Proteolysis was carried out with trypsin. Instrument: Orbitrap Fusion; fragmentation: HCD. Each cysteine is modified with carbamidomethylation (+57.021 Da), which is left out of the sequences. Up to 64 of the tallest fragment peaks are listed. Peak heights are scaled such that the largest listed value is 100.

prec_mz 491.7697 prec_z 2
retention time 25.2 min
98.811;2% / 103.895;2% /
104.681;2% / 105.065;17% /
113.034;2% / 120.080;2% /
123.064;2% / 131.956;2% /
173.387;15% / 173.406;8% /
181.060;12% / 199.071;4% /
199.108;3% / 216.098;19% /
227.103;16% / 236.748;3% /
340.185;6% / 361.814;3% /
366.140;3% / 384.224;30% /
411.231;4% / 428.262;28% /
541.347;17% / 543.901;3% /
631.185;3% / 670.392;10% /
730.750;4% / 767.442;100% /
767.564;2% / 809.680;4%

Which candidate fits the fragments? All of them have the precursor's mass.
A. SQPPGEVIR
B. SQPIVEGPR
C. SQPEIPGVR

Answer: C, SQPEIPGVR.

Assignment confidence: very high, 99%
Assignments: b2-NH3 199.07, int(PE-CO) 199.11, b2 216.10, int(PE) 227.10, int(PEI) 340.19, y7++ 384.22, y4-NH3 411.23, y4 428.26, y5 541.35, y6 670.39, y7 767.44